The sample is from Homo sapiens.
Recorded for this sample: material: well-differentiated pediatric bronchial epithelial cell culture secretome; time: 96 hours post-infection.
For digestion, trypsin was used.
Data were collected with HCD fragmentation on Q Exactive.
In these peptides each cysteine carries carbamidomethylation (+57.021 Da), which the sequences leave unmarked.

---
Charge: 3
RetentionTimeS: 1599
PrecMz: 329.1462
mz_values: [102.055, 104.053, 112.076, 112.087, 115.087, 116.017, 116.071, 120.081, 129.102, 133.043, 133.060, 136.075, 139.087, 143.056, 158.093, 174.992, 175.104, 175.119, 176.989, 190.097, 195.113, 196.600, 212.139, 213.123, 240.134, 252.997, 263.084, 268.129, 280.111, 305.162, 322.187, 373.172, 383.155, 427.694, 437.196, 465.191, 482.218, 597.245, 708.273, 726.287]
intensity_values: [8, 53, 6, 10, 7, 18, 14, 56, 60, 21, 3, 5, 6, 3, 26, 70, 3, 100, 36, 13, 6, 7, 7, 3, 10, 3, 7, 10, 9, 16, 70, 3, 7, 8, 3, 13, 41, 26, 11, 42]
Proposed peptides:
#1 MKEDCFR (0.99)
Chemical formula: C40H64N12O13S2; Error: +1.1 ppm; Matched intensity: 61%; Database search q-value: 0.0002; Measured neutral mass: 984.417 Da
Peak annotations:
imm E 102.055
imm M 104.053
imm R-NH3 112.087
imm F 120.081
imm C(cam) 133.043
y1-NH3 158.093
y1 175.119
y2-NH3 305.162
y2 322.187
internal-KED 373.172
y6++ 427.694
y3-NH3 465.191
y3 482.218
y4 597.245
y5-H2O 708.273
y5 726.287